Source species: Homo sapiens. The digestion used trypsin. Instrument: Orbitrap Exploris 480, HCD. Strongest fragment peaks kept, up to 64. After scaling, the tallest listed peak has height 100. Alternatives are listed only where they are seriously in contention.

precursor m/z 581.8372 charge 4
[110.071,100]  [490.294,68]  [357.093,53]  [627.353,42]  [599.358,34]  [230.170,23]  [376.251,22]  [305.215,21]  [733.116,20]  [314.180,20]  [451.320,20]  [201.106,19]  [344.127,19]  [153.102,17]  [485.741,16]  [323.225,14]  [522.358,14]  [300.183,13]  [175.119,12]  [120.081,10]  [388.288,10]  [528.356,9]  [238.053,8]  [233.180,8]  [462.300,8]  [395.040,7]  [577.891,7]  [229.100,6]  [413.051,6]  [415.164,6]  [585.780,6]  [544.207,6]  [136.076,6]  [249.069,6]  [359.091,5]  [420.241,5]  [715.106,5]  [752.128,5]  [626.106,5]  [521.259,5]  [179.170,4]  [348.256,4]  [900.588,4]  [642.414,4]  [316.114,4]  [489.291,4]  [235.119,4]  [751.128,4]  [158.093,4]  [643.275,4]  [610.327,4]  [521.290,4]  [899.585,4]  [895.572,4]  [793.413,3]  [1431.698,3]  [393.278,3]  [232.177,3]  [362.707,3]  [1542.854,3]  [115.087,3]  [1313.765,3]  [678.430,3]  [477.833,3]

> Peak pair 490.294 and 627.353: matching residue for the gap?
The gap is 137.059, which matches histidine (H), residue mass 137.059.

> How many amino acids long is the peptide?
It contains 13 residues.

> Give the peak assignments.
451.320 -> y1 +K[+304.2071] | 522.358 -> y2 +A | 477.833 -> y3^2 +K[+304.2071] | 528.356 -> y4^2 +T | 577.891 -> y5^2 +V | 642.414 -> y6^2 +E | 376.251 -> b1 +[+304.2071]-A | 490.294 -> b2 +N | 627.353 -> b3 +H | 314.180 -> b3^2 | 362.707 -> b4^2 +P | 485.741 -> b6^2 +MD | 521.259 -> b7^2 +A | 585.780 -> b8^2 +E | 610.327 -> b3-17 | 348.256 -> a1 | 462.300 -> a2 | 599.358 -> a3 | 201.106 -> internal-PM-28 | 229.100 -> internal-PM | 235.119 -> internal-HP | 316.114 -> internal-DAE | 344.127 -> internal-PMD | 415.164 -> internal-PMDA | 544.207 -> internal-PMDAE | 643.275 -> internal-PMDAEV | 110.071 -> imm(H) | 305.215 -> whole tag

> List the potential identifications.
[+304.2071]-ANHPMDAEVTK[+304.2071]AK[+304.2071]
Estimated probability: 0.99

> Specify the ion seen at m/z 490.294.
The ion at m/z 490.294 is b2, corresponding to the first 2 residues (AN), charge 1+.

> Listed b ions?
b1, b2, b3, b4, b6, b7 and b8.

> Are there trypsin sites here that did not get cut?
Total missed: 1 (after K11).